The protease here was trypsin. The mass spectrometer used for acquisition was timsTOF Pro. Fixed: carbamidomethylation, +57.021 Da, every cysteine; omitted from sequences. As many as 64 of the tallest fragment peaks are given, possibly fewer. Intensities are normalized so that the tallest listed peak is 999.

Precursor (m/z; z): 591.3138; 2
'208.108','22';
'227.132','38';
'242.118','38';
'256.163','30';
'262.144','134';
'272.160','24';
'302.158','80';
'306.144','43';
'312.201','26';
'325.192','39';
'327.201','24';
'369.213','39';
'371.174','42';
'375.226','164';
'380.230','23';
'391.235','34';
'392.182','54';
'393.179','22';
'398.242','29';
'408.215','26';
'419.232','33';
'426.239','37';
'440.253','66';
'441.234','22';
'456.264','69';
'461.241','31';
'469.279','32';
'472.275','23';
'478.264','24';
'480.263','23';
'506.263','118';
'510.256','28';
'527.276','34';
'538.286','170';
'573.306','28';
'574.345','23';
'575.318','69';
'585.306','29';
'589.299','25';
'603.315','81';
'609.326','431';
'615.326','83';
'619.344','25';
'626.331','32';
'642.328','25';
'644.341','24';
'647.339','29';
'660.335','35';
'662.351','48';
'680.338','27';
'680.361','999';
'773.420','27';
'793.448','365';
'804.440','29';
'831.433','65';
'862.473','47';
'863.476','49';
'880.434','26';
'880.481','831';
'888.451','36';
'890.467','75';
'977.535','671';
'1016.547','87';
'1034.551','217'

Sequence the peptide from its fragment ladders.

Precursor at m/z 591.3138 and 2+, hence neutral mass 1180.613 Da.

With water plus a proton (19.018) as the starting point, the y ladder from the C-terminus reads:
y2 262.144: +243.126 = perhaps D + K, or R + S (order unknown)
y3 375.226: +113.082 = L/I
y4 538.286: +163.060 = Y
y5 609.326: +71.040 = A
y6 680.361: +71.035 = A
y7 793.448: +113.087 = L/I
y8 880.481: +87.033 = S
y9 977.535: +97.054 = P
y10 1034.551: +57.016 = G
Whole peptide (MH+) minus the last y ion: 147.07 = F

The b series is read from the N-terminus and starts from a proton (1.007):
b 573.306: +572.299 = a stretch of undetermined residues
b 644.341: +71.035 = A

Partial sequence: FGPSLAAYL<gap 243.126>. L stands for leucine or isoleucine, which have the same mass.

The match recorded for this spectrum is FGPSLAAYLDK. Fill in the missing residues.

The gap of 243.126 is DK, calculated 243.122.
Total: 1180.613 Da calculated, 1180.613 Da from the precursor.

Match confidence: 99%
Explained peaks: 262.144 [y2], 375.226 [y3], 538.286 [y4], 609.326 [y5], 680.361 [y6], 793.448 [y7], 880.481 [y8], 977.535 [y9], 1034.551 [y10], 573.306 [b6], 644.341 [b7], 662.351 [y6-H2O], 862.473 [y8-H2O], 480.263 [y9-H2O 2+], 1016.547 [y10-H2O], 371.174 [b4-H2O], 626.331 [b7-H2O], 272.160 [internal SLA], 306.144 [internal AAY], 369.213 [internal PSLA], 392.182 [internal YLD], 419.232 [internal LAAY], 440.253 [internal PSLAA], 603.315 [internal PSLAAY], 863.476 [y8-H2O isotope]